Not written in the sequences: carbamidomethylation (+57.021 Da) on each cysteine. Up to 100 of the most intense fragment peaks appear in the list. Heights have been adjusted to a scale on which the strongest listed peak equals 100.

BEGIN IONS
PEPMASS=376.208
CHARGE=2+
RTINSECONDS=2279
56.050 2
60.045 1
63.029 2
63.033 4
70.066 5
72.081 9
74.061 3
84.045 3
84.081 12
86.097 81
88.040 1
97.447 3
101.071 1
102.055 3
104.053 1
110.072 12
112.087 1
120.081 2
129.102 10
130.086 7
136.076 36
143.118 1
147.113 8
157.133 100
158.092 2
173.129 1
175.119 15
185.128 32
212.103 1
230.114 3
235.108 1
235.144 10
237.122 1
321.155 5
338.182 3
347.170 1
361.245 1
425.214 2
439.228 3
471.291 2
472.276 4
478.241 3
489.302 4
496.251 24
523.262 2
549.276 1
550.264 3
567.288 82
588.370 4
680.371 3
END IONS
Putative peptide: ALAGTYR (prob. 99%)
Mods: none | Calculated mass: 750.4024 Da | Matched intensity: 77% | Source protein: Intercellular adhesion molecule 5 (Icam5, Q60625) | Protein positions: 463-469 | Organism: Mus musculus | Order not fixed by the main ion series: none
Peak labels:
m/z 175.119: y1
m/z 338.182: y2
m/z 439.228: y3
m/z 496.251: y4
m/z 567.288: y5
m/z 680.371: y6
m/z 185.128: b2
m/z 158.092: y1-NH3
m/z 321.155: y2-NH3
m/z 478.241: y4-H2O
m/z 549.276: y5-H2O
m/z 550.264: y5-NH3
m/z 157.133: a2
m/z 212.103: AGT-H2O internal
m/z 230.114: AGT internal
m/z 74.061: imm. T
m/z 86.097: imm. L/I
m/z 112.087: imm. R-NH3
m/z 136.076: imm. Y

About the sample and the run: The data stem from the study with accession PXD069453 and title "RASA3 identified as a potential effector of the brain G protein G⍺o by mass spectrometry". Source species: Mus musculus. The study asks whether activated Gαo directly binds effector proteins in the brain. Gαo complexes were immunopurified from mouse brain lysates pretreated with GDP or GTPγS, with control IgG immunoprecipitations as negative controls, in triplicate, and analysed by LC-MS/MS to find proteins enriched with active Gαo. Sample details: material: whole brain lysate immunoprecipitate; treatment: control IgG IP; extract: gel plug in-gel tryptic digest. The proteins had been digested by trypsin. Acquisition: HCD on Q Exactive Plus.